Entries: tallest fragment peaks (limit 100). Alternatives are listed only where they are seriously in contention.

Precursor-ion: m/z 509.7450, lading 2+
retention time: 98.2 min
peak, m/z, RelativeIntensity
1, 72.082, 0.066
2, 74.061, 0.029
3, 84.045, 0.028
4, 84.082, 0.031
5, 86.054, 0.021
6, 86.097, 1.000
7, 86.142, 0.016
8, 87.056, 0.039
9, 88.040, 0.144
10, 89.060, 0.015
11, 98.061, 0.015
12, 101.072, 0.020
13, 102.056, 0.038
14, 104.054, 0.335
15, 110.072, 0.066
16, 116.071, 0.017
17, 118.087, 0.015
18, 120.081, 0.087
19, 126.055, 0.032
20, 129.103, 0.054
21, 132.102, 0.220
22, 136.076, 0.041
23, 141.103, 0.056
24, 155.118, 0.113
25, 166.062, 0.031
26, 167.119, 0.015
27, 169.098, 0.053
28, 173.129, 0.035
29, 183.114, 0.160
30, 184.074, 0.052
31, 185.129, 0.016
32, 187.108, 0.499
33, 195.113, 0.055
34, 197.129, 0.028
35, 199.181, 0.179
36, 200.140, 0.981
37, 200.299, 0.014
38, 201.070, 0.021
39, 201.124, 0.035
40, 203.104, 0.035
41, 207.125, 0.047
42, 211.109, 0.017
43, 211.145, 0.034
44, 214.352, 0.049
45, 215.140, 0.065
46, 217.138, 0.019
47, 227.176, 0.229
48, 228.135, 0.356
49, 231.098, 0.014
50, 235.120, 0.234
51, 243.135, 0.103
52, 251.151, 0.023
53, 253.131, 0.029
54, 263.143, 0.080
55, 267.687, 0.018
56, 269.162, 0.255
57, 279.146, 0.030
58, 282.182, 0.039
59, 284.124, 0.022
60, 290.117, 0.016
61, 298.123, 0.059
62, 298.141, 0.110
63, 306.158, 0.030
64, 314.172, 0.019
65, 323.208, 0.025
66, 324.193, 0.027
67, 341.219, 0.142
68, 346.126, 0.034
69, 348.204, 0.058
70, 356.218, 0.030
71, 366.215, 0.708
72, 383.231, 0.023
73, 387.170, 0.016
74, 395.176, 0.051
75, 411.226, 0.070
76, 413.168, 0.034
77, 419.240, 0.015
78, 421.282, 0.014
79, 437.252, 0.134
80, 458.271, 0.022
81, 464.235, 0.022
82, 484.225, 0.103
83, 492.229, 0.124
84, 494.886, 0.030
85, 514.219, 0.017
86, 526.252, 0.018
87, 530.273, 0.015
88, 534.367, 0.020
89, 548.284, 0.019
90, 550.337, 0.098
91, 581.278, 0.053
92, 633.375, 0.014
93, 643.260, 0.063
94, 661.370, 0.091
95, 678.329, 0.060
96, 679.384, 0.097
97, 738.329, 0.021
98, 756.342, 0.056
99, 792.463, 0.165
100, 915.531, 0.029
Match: TEDPAELML (prob. 99%)
Modified residues: none; Monoisotopic mass: 1017.4689 Da; Matched intensity: 26%; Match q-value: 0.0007; Protein match: Ribosomal biogenesis protein LAS1L (LAS1L, Q9Y4W2); Species: Homo sapiens; Neutral mass: 1017.475 Da; Order not fixed by the main ion series: T1-E2, P4-A5
Assigned peaks:
- y1+, 132.10
- y2+, 263.14
- b2+, 231.10
- b3+, 346.13
- b5+, 514.22
- b6+, 643.26
- b7+, 756.34
- b7-H2O+, 738.33
- a1+, 74.06
- a2+, 203.10
- internal DPA, 284.12
- internal PAE, 298.14
- internal AEL, 314.17
- internal PAEL, 411.23
- internal EDPA, 413.17
- imm. E-H2O, 84.05
- imm. L/I, 86.10
- imm. D, 88.04
- imm. E, 102.06
- imm. M, 104.05
Another precursor seems to contribute: NLLEIAPHL (2+), giving b2+ 228.14, y2+ 269.16, b3+ 341.22, y3+ 366.22, y4+ 437.25, y5+ 550.34, y6+ 679.38, y7+ 792.46

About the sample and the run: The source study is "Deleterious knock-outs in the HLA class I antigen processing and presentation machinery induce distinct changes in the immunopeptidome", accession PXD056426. Species sampled: Homo sapiens. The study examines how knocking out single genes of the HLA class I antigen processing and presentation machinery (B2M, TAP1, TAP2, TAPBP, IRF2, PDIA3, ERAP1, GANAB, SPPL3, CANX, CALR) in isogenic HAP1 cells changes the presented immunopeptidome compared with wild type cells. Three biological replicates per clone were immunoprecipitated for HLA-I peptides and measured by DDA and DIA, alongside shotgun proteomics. The peptides were analyzed without enzymatic digestion. Instrument = Q Exactive HF; fragmentation = HCD.